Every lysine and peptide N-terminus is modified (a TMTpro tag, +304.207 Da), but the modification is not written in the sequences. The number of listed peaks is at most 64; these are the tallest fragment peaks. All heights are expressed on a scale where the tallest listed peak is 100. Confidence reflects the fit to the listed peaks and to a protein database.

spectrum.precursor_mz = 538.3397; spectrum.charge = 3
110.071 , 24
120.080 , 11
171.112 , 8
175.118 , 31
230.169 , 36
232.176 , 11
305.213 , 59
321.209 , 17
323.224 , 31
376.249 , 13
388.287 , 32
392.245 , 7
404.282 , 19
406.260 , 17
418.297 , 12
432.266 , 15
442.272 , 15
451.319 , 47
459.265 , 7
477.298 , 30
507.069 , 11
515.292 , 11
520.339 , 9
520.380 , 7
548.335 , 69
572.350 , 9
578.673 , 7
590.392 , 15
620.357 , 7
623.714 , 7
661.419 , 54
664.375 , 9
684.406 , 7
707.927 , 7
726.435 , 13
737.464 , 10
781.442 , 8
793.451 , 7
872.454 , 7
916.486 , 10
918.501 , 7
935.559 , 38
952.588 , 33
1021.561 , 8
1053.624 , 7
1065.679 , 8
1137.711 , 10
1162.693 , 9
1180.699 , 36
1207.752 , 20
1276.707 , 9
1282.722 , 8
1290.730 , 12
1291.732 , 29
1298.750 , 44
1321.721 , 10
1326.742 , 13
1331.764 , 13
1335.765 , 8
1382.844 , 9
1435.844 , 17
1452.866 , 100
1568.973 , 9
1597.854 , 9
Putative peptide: TAALPTFRK
Probability: 95%
PTMs: only the fixed ones | Molecular formula: C62[13C]14H127N15[15N]4O18 | Mass error: +0.9 ppm | Residues the ladder does not order: P5-R8
Peak labels: 451.319: y1, 952.588: y5, 1065.679: y6, 1207.752: y8, 406.260: b1, 477.298: b2, 548.335: b3, 661.419: b4, 1162.693: b8, 590.392: y2-17, 737.464: y3-17, 935.559: y5-17, 520.339: a3, 120.080: immonium F, 305.213: tag ion

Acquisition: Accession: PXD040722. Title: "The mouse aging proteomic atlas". The sample was prepared from Mus musculus. The digest was prepared with trypsin. The experiment used Orbitrap Fusion Lumos as its mass spectrometer.